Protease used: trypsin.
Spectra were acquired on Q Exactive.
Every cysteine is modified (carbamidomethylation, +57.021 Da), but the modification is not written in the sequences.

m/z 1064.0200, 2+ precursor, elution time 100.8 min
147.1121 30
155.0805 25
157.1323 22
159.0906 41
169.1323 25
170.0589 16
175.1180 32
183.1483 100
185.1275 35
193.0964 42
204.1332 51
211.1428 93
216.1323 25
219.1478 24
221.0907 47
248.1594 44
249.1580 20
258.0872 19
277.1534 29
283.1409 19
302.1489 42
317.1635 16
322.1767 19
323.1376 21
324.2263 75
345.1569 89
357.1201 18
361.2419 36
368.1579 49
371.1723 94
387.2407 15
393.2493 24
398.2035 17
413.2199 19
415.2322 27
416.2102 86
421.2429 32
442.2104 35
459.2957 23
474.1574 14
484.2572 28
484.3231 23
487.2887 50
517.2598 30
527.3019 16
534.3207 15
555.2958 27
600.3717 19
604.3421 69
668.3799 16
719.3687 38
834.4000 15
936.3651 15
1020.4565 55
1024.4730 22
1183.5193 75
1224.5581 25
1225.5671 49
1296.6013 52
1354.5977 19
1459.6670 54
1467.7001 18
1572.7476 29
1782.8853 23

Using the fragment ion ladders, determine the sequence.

Taking the precursor at m/z 1064.0200 with its charge of 2+, we get a neutral mass of 2126.025 Da.

The y series is read from the C-terminus and starts from water plus a proton (19.018):
y1 147.1121: +128.0943 = K
y2 248.1594: +101.0473 = T
y3 361.2419: +113.0825 = L/I
y5 604.3421: +243.1002 = a gap that may be D + Q, or E + N, or G + W (this step gives no order)
y6 719.3687: +115.0266 = D
y7 834.4000: +115.0313 = D
y9 1020.4565: +186.0565 = a gap that may be A + D, or E + G (this step gives no order)
y10 1183.5193: +163.0628 = Y
y11 1296.6013: +113.0820 = L/I
y12 1459.6670: +163.0657 = Y
y13 1572.7476: +113.0806 = L/I
y15 1782.8853: +210.1377 = a gap that may be L/I + P (this step gives no order)
Step from the last y ion to MH+: 344.15 = an unread stretch

The b ions, taken from the N-terminus, build up from a proton (1.007):
b2 185.1275: +184.1202 = a gap that may be A + L/I (this step gives no order)
b3 345.1569: +160.0294 = C(+57.02)
b4 442.2104: +97.0535 = P
b5 555.2958: +113.0854 = L/I
b6 668.3799: +113.0841 = L/I

These steps get as far as <184.1202>CPLLYLY<186.0565>DD<243.1002>LTK, leaving the gaps open. Any L could be I.

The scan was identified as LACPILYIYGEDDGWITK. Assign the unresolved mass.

LA accounts for the 184.1202 gap (calc. 184.121).
GE accounts for the 186.0565 gap (calc. 186.064).
GW accounts for the 243.1002 gap (calc. 243.101).
Its calculated mass is 2126.039 Da, and the precursor gives 2126.025.

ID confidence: 99%
Peaks accounted for:
147.1121	y1
157.1323	a2
159.0906	W immonium
185.1275	b2
248.1594	y2
317.1635	a3
324.2263	internal PIL
345.1569	b3
361.2419	y3
371.1723	internal CPI
442.2104	b4
474.1574	internal DDGW
484.2572	internal CPIL
487.2887	internal PILY
527.3019	a5
555.2958	b5
600.3717	internal PILYI
604.3421	y5
668.3799	b6
719.3687	y6
834.4000	y7
1020.4565	y9
1183.5193	y10
1296.6013	y11
1459.6670	y12
1572.7476	y13
1782.8853	y15